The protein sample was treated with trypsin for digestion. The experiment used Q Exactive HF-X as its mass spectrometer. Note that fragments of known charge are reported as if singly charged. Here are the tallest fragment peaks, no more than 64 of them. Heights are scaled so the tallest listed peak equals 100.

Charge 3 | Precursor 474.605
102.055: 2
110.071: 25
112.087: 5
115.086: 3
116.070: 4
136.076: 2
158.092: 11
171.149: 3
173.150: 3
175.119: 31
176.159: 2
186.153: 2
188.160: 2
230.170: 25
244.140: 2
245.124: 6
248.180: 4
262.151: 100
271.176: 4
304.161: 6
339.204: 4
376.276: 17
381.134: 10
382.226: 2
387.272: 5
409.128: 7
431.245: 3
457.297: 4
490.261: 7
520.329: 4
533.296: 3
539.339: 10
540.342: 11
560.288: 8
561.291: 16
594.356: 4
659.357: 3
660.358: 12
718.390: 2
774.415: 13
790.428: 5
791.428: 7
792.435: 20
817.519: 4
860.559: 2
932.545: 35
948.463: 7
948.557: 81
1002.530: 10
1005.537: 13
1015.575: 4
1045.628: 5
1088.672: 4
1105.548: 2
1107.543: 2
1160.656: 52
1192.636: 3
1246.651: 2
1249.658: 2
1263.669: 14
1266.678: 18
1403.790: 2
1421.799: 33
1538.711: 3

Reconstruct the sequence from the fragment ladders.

The precursor at m/z 474.605 with charge 3+ has a neutral mass of 1420.793 Da.

y ladder, starting at 19.018 for water plus a proton, read from the C-terminus:
y1 175.119: +156.101 = R
y2 262.151: +87.032 = S
y4 490.261: +228.110 = a gap (could be D + L/I, or E + V, or M + P, in either order)
What remains between the final y ion and the whole peptide (MH+)? 931.54 = a stretch that the mass alone does not identify

b series, N-terminal end first, starting from the mass of a proton (1.007):
b ion 817.519: +816.512 = a stretch that the mass alone does not identify
b ion 932.545: +115.026 = D
b ion 1045.628: +113.083 = L/I
b ion 1160.656: +115.028 = D
From: last b ion; to: whole peptide (MH+ - H2O); difference: 243.13 = a gap (could be R + S, in either order)

Putting the steps together: [816.512]DLDSR. This is not a full sequence. Leu and Ile weigh the same, so both are written L.

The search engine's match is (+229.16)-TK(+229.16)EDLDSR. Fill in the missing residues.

816.512: (+229.16)-TK(+229.16)E, 816.511 by calculation
Calculated mass 1420.793 Da; observed 1420.793 Da.

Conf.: high, 99%
Peak labels: y2 (262.151), b6 (1160.656), b4 (932.545), prec (1421.799), y1 (175.119), whole tag (230.170), y1-17 (158.092), y4 (490.261), y2-17 (245.124), R-17 immonium (112.087), b5 (1045.628), b3 (817.519), E immonium (102.055), y2-18 (244.140)